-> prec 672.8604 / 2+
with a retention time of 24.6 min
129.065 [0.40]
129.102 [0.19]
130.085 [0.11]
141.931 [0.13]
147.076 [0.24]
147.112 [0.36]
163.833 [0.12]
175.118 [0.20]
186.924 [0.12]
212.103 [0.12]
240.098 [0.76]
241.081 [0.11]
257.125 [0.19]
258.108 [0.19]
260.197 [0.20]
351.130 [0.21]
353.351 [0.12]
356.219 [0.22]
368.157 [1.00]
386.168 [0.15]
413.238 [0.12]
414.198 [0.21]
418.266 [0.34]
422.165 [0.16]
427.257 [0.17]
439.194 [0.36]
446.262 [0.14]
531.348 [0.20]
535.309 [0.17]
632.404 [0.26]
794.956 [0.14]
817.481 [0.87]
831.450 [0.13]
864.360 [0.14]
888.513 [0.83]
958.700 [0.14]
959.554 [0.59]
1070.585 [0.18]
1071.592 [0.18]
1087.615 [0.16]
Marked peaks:
147.11 → y1 +K
260.20 → y2 +L
418.27 → y4 +SA
531.35 → y5 +L
632.40 → y6 +T
817.48 → y8 +GQ
888.51 → y9 +A
959.55 → y10 +A
1087.62 → y11 +Q
258.11 → b2 +EQ
386.17 → b3 +Q
129.10 → y1-H2O
130.09 → y1-NH3
1070.59 → y11-NH3
535.31 → y11-H2O 2+
240.10 → b2-H2O
241.08 → b2-NH3
368.16 → b3-H2O
439.19 → b4-H2O
129.07 → int. AG
257.13 → int. QQ
1071.59 → y11-NH3 isotope
Best candidate: EQQAAGQTLSALK (near certain, 99%)
PTMs: none; Elemental formula: C56H97N17O21; Calculated monoisotopic mass: 1343.7045 Da; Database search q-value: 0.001; Residues whose order the peaks leave open: E1-Q2, G6-Q7, S10-A11

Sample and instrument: Digestion of the proteins employed trypsin. The spectra come from Q Exactive HF, and fragmentation was by HCD.